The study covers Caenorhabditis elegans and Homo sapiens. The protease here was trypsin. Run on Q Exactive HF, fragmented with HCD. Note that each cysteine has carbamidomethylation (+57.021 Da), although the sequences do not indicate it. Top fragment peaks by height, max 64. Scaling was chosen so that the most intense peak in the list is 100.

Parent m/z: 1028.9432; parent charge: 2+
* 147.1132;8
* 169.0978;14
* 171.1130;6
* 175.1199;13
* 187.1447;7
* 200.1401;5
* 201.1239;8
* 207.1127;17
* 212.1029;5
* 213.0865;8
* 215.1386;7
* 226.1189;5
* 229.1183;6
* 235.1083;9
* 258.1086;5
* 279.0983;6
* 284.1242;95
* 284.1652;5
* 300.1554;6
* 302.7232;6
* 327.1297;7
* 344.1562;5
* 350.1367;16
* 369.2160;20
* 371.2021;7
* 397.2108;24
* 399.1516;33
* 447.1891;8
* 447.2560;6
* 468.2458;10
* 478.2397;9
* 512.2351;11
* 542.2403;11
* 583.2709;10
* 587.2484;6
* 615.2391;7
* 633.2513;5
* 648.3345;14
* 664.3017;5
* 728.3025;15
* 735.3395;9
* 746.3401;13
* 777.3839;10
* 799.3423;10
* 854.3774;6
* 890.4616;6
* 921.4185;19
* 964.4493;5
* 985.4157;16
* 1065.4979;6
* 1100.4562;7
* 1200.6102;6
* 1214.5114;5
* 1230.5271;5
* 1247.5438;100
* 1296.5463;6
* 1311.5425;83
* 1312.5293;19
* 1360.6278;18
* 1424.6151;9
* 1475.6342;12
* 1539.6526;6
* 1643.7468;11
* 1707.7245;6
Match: AYDPADLPNDWAGEGM[Oxidation]YR
Assignment confidence: 99%
PTMs: oxidation on M16; Molecular formula: C90H125N23O31S; Error: +4.2 ppm; Share of listed intensity explained: 72%; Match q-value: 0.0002; Protein: Probable endochitinase (cht-1, Q11174); Position in protein: 100-117; Stretches of unproven order: A1-Y2, G13-E14, G15-Y17
Peak labels: 175.12 [y1] | 207.11 [a2] | 235.11 [b2] | 258.11 [internal AGE] | 284.12 [internal DPA] | 300.16 [internal ADL] | 327.13 [internal PND] | 350.14 [b3] | 397.21 [internal PADL] | 399.15 [internal DPAD] | 447.19 [b4] | 478.24 [y4-CH4SO] | 542.24 [y4] | 615.24 [b6-H2O] | 633.25 [b6] | 664.30 [y6-CH4SO] | 728.30 [y6] | 735.34 [y7-CH4SO] | 746.34 [b7] | 799.34 [y7] | 854.38 [y15++] | 921.42 [y8-CH4SO] | 985.42 [y8] | 1100.46 [y9] | 1214.51 [y10] | 1247.54 [y11-CH4SO] | 1311.54 [y11] | 1312.53 [b12-NH3] | 1360.63 [y12-CH4SO] | 1424.62 [y12] | 1539.65 [y13] | 1643.75 [y15-CH4SO] | 1707.72 [y15]